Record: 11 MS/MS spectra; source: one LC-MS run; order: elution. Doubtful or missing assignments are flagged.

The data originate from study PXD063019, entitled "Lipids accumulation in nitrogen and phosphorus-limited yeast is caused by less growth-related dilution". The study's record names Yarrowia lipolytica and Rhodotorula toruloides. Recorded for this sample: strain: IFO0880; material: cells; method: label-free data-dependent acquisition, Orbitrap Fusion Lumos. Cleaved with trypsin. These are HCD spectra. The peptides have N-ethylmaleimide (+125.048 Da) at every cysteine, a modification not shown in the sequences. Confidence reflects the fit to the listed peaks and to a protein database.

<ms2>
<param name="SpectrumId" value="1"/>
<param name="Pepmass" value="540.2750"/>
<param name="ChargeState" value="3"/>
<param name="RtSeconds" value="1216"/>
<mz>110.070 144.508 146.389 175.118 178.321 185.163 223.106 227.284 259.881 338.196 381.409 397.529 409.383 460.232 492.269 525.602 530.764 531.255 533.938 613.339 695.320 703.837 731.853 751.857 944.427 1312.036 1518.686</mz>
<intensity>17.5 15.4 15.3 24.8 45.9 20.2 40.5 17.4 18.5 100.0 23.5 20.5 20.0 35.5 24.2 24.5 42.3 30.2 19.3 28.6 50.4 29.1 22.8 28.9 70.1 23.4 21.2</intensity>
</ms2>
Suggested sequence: unknown

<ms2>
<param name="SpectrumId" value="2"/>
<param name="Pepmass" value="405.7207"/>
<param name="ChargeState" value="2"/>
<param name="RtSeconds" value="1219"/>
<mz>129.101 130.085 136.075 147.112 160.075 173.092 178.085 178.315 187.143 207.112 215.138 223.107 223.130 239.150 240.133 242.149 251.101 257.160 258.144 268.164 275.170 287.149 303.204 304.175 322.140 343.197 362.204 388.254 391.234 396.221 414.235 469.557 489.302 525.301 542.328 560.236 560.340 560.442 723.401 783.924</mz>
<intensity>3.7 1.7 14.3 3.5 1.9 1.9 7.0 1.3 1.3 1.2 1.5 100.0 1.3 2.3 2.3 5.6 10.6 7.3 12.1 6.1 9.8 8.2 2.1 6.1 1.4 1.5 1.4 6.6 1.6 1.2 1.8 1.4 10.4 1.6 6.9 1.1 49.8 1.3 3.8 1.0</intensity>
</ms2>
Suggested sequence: SYATIQK
ID confidence: 0.99
Could also be: none close
Order not shown by the fragments: none
Fragment assignments: {"129.101": "y(1)-H2O", "130.085": "y(1)-NH3", "136.075": "immonium Y", "147.112": "y(1)", "173.092": "AT internal", "187.143": "TI-CO internal", "215.138": "TI internal", "223.107": "a(2)", "242.149": "IQ internal", "251.101": "b(2)", "257.160": "y(2)-H2O", "258.144": "y(2)-NH3", "275.170": "y(2)", "322.140": "b(3)", "343.197": "TIQ internal", "362.204": "y(6)²⁺", "388.254": "y(3)", "414.235": "ATIQ internal", "489.302": "y(4)", "542.328": "y(5)-H2O", "560.340": "y(5)", "723.401": "y(6)"}

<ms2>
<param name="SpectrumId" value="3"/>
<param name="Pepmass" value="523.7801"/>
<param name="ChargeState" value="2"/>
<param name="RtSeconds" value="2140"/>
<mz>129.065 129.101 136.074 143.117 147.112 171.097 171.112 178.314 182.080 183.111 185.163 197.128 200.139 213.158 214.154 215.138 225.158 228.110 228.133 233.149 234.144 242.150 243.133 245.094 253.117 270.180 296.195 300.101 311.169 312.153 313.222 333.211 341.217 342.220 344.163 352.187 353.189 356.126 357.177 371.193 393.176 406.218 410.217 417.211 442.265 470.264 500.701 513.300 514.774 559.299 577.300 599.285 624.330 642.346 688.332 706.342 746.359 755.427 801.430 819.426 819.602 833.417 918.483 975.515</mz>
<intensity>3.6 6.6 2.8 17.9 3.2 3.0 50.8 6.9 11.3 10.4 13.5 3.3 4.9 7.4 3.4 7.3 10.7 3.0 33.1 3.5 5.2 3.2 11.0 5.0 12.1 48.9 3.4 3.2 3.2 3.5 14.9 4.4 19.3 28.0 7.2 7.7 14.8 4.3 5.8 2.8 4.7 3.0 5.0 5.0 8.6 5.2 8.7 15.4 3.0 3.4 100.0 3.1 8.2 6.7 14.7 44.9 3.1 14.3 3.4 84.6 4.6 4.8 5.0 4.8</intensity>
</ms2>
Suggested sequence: AGVLEPM(ox)VSK
ID confidence: 0.99
Could also be: none close
Order not shown by the fragments: P6-M7
Fragment assignments: {"129.065": "b(2)", "129.101": "y(1)-H2O", "147.112": "y(1)", "185.163": "VL-CO internal", "200.139": "a(3)", "213.158": "VL internal", "215.138": "LE-CO internal", "228.133": "b(3)", "234.144": "y(2)", "243.133": "LE internal", "245.094": "PM(ox) internal", "270.180": "GVL internal", "313.222": "a(4)", "333.211": "y(3)", "341.217": "b(4)", "344.163": "PM(ox)V internal", "410.217": "y(7)²⁺", "442.265": "a(5)", "470.264": "b(5)", "513.300": "y(5)-CH4SO", "514.774": "prec-H2O²⁺", "577.300": "y(5)", "642.346": "y(6)-CH4SO", "688.332": "y(6)-H2O", "706.342": "y(6)", "755.427": "y(7)-CH4SO", "819.426": "y(7)", "975.515": "y(9)"}

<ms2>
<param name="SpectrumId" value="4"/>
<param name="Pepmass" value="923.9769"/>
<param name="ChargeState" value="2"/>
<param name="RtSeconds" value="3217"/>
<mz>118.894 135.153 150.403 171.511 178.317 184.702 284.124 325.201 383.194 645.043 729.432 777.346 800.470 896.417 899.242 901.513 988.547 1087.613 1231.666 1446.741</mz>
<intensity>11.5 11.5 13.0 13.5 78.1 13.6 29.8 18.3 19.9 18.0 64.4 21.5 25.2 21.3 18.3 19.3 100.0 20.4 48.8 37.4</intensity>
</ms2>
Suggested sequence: DVSVNTGSVSTAPSSALVR
ID confidence: 0.90
Could also be: none close
From protein: Ribosomal RNA-processing protein 43 (FGENESH: predicted gene_8.339, A0A0K3CI26)
Protein positions: 51-69
Order not shown by the fragments: D1-V4, N5-T6, G7-S8, P13-R19
Fragment assignments: {"284.124": "b(3)-H2O", "383.194": "b(4)-H2O", "729.432": "y(7)", "800.470": "y(8)", "901.513": "y(9)", "988.547": "y(10)", "1087.613": "y(11)", "1231.666": "y(13)", "1446.741": "y(15)"}

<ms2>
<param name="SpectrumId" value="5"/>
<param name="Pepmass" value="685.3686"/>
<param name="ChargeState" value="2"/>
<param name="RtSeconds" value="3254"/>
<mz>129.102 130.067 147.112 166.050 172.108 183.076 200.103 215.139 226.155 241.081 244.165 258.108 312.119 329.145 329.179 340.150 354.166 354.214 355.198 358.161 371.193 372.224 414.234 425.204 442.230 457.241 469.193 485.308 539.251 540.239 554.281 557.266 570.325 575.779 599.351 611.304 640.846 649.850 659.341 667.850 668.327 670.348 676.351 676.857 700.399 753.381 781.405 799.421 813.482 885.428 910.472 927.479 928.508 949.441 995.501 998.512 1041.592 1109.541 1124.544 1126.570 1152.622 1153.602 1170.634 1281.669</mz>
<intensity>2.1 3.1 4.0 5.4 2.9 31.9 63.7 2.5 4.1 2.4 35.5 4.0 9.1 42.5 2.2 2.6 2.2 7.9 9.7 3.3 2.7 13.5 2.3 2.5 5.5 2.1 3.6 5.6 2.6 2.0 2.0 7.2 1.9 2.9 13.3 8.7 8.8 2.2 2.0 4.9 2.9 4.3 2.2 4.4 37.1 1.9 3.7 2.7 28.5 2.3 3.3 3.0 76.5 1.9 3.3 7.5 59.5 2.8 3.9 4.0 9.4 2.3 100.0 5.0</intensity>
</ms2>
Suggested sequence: AQELDLTNIQPK
ID confidence: 0.99
Could also be: none close
Order not shown by the fragments: none
Fragment assignments: {"129.102": "y(1)-H2O", "147.112": "y(1)", "172.108": "a(2)", "183.076": "b(2)-NH3", "200.103": "b(2)", "215.139": "LT internal", "226.155": "y(2)-H2O", "244.165": "y(2)", "258.108": "QE internal", "312.119": "b(3)-NH3", "329.145": "b(3)", "329.179": "LTN internal", "340.150": "ELD-H2O internal", "354.214": "y(3)-H2O", "355.198": "y(3)-NH3", "358.161": "ELD internal", "371.193": "QEL internal", "372.224": "y(3)", "414.234": "a(4)", "425.204": "b(4)-NH3", "442.230": "b(4)", "457.241": "TNIQ internal", "485.308": "y(4)", "539.251": "b(5)-H2O", "599.351": "y(5)", "640.846": "y(11)-H2O²⁺", "649.850": "y(11)²⁺", "676.857": "prec-NH3²⁺", "700.399": "y(6)", "753.381": "b(7)-H2O", "813.482": "y(7)", "885.428": "b(8)", "928.508": "y(8)", "998.512": "b(9)", "1041.592": "y(9)", "1109.541": "b(10)-NH3", "1126.570": "b(10)", "1152.622": "y(10)-H2O", "1153.602": "y(10)-NH3", "1170.634": "y(10)", "1281.669": "y(11)-NH3"}

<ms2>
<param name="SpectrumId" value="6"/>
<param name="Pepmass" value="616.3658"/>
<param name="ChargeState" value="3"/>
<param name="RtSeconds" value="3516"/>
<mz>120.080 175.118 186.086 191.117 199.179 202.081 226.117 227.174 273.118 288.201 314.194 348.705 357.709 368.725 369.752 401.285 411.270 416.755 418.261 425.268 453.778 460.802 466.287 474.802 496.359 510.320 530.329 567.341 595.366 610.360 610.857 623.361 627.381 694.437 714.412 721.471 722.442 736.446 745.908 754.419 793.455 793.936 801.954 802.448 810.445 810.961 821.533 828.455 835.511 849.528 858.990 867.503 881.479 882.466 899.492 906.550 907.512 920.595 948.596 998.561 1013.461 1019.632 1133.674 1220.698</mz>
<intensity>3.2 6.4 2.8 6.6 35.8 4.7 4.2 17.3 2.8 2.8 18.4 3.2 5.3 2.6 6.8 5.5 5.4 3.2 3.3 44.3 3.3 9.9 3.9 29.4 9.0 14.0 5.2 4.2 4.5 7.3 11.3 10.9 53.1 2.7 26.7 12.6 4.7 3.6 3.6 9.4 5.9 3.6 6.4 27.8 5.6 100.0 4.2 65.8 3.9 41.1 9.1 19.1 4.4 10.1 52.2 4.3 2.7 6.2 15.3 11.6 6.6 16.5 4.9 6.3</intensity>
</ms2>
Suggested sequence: LLLRPQQVANSPEIIR
ID confidence: 0.99
Could also be: none close
Order not shown by the fragments: P5-Q6
Fragment assignments: {"175.118": "y(1)", "186.086": "AN internal", "199.179": "a(2)", "202.081": "NS internal", "226.117": "PQ internal", "227.174": "b(2)", "273.118": "ANS internal", "288.201": "y(2)", "314.194": "y(5)²⁺", "348.705": "y(6)-H2O²⁺", "357.709": "y(6)²⁺", "401.285": "y(3)", "416.755": "b(7)-NH3²⁺", "425.268": "b(7)²⁺", "466.287": "b(8)-NH3²⁺", "474.802": "b(8)²⁺", "496.359": "b(4)", "510.320": "b(9)²⁺", "530.329": "y(4)", "567.341": "b(10)²⁺", "610.360": "prec-H2O³⁺", "610.857": "b(11)²⁺", "627.381": "y(5)", "714.412": "y(6)", "721.471": "b(6)", "745.908": "y(13)-NH3²⁺", "754.419": "y(13)²⁺", "801.954": "y(14)-H2O²⁺", "802.448": "y(14)-NH3²⁺", "810.445": "y(7)-H2O", "810.961": "y(14)²⁺", "821.533": "a(7)", "828.455": "y(7)", "849.528": "b(7)", "858.990": "y(15)-NH3²⁺", "867.503": "y(15)²⁺", "881.479": "y(8)-H2O", "882.466": "y(8)-NH3", "899.492": "y(8)", "920.595": "a(8)", "948.596": "b(8)", "998.561": "y(9)", "1019.632": "b(9)", "1133.674": "b(10)", "1220.698": "b(11)"}

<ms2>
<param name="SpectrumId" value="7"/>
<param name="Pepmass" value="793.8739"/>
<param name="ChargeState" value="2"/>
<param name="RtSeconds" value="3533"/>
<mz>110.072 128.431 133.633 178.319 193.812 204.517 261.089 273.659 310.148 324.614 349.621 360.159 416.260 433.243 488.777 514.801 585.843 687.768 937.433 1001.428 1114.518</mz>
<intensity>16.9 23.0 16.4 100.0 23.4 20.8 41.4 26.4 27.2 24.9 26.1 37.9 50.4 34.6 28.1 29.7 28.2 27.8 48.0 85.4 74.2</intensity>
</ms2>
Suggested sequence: EMVILGTEYAGEM(ox)K
ID confidence: 0.90
Could also be: none close
Order not shown by the fragments: E1-M2, G6-K14
Fragment assignments: {"261.089": "b(2)", "360.159": "b(3)", "1001.428": "y(9)", "1114.518": "y(10)"}

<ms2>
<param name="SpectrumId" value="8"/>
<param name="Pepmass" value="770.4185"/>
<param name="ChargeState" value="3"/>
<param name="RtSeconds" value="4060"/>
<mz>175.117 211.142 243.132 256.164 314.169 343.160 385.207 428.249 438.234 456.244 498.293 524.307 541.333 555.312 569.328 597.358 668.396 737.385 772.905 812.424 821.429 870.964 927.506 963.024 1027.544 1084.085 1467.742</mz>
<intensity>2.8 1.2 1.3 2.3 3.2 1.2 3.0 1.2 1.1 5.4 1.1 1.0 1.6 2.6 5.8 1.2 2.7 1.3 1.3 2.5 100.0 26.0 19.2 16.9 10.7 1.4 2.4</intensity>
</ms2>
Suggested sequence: AALEALVPASSLSSPSARPLTDR
ID confidence: 0.85
Could also be: none close
Order not shown by the fragments: S10-D22
Fragment assignments: {"175.117": "y(1)", "211.142": "PL internal", "243.132": "LE internal", "256.164": "b(3)", "314.169": "ALE internal", "343.160": "PASS internal", "385.207": "b(4)", "428.249": "a(5)", "438.234": "b(5)-H2O", "456.244": "b(5)", "541.333": "a(6)", "569.328": "b(6)", "668.396": "b(7)", "737.385": "y(14)²⁺", "772.905": "y(15)²⁺", "812.424": "y(16)-H2O²⁺", "821.429": "y(16)²⁺", "870.964": "y(17)²⁺", "927.506": "y(18)²⁺", "963.024": "y(19)²⁺", "1027.544": "y(20)²⁺", "1084.085": "y(21)²⁺"}

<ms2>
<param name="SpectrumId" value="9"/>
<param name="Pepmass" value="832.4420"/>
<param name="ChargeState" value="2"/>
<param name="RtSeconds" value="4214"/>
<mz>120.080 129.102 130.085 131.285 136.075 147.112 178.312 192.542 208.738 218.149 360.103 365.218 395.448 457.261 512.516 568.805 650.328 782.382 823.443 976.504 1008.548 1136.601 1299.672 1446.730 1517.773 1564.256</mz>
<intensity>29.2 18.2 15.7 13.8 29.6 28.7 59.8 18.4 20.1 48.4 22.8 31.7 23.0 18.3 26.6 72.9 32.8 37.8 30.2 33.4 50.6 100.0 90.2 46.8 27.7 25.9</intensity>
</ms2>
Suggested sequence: INADRPDLLQYFAK
ID confidence: 0.90
Could also be: none close
Order not shown by the fragments: I1-D7
Fragment assignments: {"120.080": "immonium F", "129.102": "y(1)-H2O", "130.085": "y(1)-NH3", "136.075": "immonium Y", "147.112": "y(1)", "218.149": "y(2)", "365.218": "y(3)", "568.805": "b(10)²⁺", "650.328": "b(11)²⁺", "782.382": "b(7)", "823.443": "prec-H2O²⁺", "1008.548": "b(9)", "1136.601": "b(10)", "1299.672": "b(11)", "1446.730": "b(12)", "1517.773": "b(13)"}

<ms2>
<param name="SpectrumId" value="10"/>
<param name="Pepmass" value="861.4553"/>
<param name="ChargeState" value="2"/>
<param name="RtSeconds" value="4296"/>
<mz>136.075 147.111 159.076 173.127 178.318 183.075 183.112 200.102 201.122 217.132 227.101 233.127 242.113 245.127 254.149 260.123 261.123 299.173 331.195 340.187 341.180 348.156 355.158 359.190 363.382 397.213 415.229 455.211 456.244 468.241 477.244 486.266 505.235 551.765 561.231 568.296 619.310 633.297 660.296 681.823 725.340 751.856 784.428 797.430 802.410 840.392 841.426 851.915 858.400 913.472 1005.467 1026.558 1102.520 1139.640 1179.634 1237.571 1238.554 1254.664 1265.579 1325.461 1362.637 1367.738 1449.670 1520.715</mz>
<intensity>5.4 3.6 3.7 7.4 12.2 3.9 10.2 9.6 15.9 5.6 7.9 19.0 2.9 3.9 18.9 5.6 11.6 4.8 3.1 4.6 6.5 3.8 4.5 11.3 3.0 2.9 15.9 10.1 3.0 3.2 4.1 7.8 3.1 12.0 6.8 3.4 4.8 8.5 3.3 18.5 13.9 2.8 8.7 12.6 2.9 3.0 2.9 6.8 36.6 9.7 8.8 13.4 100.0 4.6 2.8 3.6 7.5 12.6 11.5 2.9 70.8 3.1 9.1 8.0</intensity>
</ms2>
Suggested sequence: GAPEIDILEGQIAPNGK
ID confidence: 0.99
Could also be: none close
Order not shown by the fragments: G1-A2, P3-E4, G10-I12, P14-G16
Fragment assignments: {"147.111": "y(1)", "355.158": "b(4)", "415.229": "y(4)", "468.241": "b(5)", "486.266": "y(5)", "784.428": "y(8)", "797.430": "y(15)²⁺", "913.472": "y(9)", "1026.558": "y(10)", "1139.640": "y(11)", "1254.664": "y(12)", "1367.738": "y(13)"}
Probable co-eluting peptide: VTASPYPFPTVCADK, charge 2, m/z 860.91; its peaks: b(2) 201.122, b(4) 359.190, b(5) 456.244, y(4) 561.231, b(6) 619.310, y(5) 660.296, y(7) 858.400, y(8) 1005.467, y(9) 1102.520, y(10) 1265.579, y(11) 1362.637, y(12) 1449.670

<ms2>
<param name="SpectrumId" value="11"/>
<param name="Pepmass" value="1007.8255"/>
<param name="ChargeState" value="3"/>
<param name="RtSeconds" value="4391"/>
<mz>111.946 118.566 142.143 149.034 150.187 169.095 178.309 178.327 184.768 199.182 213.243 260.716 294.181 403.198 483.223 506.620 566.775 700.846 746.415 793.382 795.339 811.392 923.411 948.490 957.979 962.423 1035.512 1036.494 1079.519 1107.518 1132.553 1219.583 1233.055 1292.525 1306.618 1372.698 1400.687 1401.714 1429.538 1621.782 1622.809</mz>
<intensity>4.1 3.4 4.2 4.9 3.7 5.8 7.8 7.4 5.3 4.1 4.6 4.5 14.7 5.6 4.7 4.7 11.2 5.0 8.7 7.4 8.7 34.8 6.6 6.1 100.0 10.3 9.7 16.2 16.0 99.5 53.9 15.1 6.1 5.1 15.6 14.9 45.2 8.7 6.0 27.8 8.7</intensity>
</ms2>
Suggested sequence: SRYWSDQLAPPVPAFSSPSSDGATAGTLR
ID confidence: 0.90
Could also be: none close
Order not shown by the fragments: S1-D6, P10-V12, P13-F15, S20-D21, G22-R29
Fragment assignments: {"169.095": "AP internal", "294.181": "PPV internal", "403.198": "PAFS internal", "566.775": "y(12)²⁺", "700.846": "b(12)²⁺", "746.415": "y(8)", "795.339": "b(6)", "811.392": "y(17)²⁺", "923.411": "b(7)", "948.490": "y(10)", "957.979": "y(20)²⁺", "1035.512": "y(11)", "1036.494": "b(8)", "1079.519": "a(9)", "1107.518": "b(9)", "1132.553": "y(12)", "1219.583": "y(13)", "1306.618": "y(14)", "1372.698": "a(12)", "1400.687": "b(12)", "1621.782": "y(17)"}